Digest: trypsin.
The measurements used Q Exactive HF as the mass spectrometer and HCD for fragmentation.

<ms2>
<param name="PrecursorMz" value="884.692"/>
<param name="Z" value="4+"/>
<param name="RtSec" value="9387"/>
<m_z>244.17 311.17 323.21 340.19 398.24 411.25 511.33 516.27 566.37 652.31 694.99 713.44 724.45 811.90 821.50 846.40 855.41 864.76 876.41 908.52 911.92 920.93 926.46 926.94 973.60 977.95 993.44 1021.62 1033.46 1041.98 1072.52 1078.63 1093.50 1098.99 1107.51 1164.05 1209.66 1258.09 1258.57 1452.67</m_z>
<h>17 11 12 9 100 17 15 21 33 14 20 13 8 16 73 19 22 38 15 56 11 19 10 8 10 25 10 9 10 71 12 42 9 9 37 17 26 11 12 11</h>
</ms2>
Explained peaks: 244.17 = y2, 398.24 = y4, 511.33 = y5, 724.45 = y7, 821.50 = y8, 411.25 = y8^2+, 908.52 = y9, 1021.62 = y10, 1078.63 = y11, 876.41 = b8, 1072.52 = b10, 1452.67 = b13, 811.90 = b15^2+, 855.41 = b16^2+, 920.93 = b17^2+, 977.95 = b18^2+, 652.31 = b18^3+, 1041.98 = b19^2+, 694.99 = b19^3+, 1107.51 = b20^2+, 1164.05 = b21^2+, 1258.09 = b23^2+, 846.40 = b16-H2O^2+, 911.92 = b17-H2O^2+, 1033.46 = b19-NH3^2+, 1098.99 = b20-NH3^2+, 311.17 = internal PNV
Putative peptide: TESSSDRIPVHQN[+0.9840]GLSMNQMLMGLSPNVLPGPK - high; or TESSSDRIPVHQ[+0.9840]NGLSMNQMLMGLSPNVLPGPK - very low
Modified residues: deamidation on N13 | Chemical formula: C149H247N43O50S3 | Cleavages seen: 18 of 32 | Source protein: Dachshund homolog 1 (DACH1, Q9UI36) | Protein positions: 523-555 | Order not shown by the fragments: T1-I8, P9-V10, H11-N13, G14-L15, N27-V28, P30-G31, P32-K33